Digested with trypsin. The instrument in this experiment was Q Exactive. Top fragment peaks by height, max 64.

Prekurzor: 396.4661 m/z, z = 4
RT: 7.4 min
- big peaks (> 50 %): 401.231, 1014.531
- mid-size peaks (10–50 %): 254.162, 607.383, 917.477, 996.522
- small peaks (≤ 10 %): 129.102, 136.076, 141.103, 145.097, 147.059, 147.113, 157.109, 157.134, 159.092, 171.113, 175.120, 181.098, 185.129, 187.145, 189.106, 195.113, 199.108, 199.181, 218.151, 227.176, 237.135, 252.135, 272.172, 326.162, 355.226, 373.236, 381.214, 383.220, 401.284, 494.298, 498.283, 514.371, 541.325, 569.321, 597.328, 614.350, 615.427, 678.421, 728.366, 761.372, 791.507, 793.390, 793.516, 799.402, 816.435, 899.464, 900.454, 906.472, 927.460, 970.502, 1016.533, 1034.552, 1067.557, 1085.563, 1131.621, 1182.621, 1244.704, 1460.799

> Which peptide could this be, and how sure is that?
RPFPAPTAMWRPR, probability 99%

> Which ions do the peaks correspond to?
1014.531  y8
401.231  b3
917.477  y7
254.162  b2
996.522  y8-H2O
498.283  b4
816.435  y6
1085.563  y9
1182.621  y10
569.321  b5
383.220  b3-H2O
373.236  a3
541.325  a5
597.328  y4-NH3
175.120  y1
900.454  y7-NH3
799.402  y6-NH3
272.172  y2
728.366  y5-NH3
171.113  int PT-CO
159.092  imm. W
181.098  int PT-H2O
237.135  b2-NH3
899.464  y7-H2O
157.109  y1-H2O
614.350  y4
199.108  int PT
1067.557  y9-H2O